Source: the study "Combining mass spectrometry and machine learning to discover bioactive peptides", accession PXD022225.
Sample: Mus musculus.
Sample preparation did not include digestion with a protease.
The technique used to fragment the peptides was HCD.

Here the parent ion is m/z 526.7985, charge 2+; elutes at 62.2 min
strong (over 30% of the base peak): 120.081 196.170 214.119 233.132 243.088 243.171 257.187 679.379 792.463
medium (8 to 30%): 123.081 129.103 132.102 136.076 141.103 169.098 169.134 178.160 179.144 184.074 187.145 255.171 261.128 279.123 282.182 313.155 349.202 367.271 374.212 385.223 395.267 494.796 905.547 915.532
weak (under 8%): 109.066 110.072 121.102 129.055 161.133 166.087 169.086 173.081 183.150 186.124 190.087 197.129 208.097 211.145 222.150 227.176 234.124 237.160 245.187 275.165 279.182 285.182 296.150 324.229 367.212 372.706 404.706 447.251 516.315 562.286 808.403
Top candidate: M(+15.99)IIYRDLI
Match probability: 99%
Mods: oxidation on M1 | Formula: C48H81N11O13S | Monoisotopic mass: 1051.5736 Da | Precursor mass error: +8.4 ppm | Matched intensity: 27% | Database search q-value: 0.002 | Measured neutral mass: 1051.582 Da | Order not fixed by the main ion series: R5-D6
Fragment annotation: y1 +I 132.102, y2 +L 245.187, y4 +RD 516.315, y5 +Y 679.379, y6 +I 792.463, y7 +I 905.547, b2 +M(+15.99)I 261.128, b3 +I 374.212, b6 +YRD 808.403, b6^2 404.706, y2-18 227.176, b2-64 197.129, a2 233.132, precursor-64^2 494.796, RDL internal 385.223, immonium Y 136.076